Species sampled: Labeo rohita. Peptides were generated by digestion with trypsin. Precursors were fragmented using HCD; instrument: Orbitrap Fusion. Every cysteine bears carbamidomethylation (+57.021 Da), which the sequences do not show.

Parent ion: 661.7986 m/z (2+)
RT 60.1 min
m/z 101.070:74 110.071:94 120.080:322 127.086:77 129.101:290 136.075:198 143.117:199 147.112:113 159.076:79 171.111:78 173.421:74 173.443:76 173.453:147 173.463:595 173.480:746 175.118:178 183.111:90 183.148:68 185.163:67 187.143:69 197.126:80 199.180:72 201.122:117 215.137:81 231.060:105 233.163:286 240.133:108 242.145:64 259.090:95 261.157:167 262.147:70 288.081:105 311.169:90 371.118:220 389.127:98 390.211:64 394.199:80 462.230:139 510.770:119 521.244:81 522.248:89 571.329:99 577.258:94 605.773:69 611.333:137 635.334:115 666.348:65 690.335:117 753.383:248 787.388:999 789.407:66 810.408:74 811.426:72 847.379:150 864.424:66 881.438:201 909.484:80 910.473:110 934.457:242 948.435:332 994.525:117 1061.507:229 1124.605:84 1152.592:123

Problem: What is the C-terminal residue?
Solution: R, arginine.

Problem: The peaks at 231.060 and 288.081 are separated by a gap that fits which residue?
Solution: Subtraction gives 57.021, which matches the residue mass of glycine (G) (57.021).

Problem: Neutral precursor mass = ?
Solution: Mass (neutral) 1321.583 Da, computed as (m/z − 1.00728) × 2.

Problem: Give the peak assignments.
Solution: imm(F) (120.080); y1 (175.118); b2 (231.060); b3 (288.081); b4-18 (371.118); b4 (389.127); y7^2 (394.199); y4 (462.230); y5 (577.258); y6 (690.335); y7 (787.388); y8 (934.457)

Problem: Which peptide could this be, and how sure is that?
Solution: DDGTFPLDSEAR - 99%

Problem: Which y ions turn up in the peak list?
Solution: y1, y4, y5, y6, y7 and y8.

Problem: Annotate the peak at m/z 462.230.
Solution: Peak at m/z 462.230, assigned y4: the last 4 residues (SEAR), charge 1+.